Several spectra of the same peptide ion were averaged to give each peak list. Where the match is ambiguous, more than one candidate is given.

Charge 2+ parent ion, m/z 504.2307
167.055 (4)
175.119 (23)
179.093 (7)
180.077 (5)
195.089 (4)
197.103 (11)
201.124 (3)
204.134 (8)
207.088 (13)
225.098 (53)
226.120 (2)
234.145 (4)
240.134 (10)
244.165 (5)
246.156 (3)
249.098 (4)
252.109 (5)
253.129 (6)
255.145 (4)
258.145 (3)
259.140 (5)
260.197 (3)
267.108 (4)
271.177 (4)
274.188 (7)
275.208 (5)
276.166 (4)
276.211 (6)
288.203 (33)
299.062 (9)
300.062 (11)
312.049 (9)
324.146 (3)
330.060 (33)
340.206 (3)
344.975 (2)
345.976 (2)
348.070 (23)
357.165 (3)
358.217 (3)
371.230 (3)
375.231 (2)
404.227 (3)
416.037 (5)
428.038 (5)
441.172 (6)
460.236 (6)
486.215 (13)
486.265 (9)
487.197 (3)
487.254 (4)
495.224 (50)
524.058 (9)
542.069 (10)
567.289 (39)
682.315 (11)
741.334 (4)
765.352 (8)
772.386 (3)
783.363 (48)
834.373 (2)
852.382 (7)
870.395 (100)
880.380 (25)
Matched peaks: 175.119 y1 | 197.103 a2 | 207.088 b2-H2O | 225.098 b2 | 259.140 y2-NH3 | 276.166 y2 | 404.227 y3 | 441.172 b4 | 495.224 precursor-H2O 2+ | 567.289 y4 | 682.315 y5 | 765.352 y6-H2O | 783.363 y6 | 852.382 y7-H2O | 870.395 y7
Interpretation: HSTDYQTR (near certain)
Formula: C41H62N14O16
Intensity explained: 53%
Cleavages seen: 7 of 7
Species: Escherichia coli
Residues the ladder does not order: none

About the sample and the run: Derived from Escherichia coli. The fragments were produced by HCD.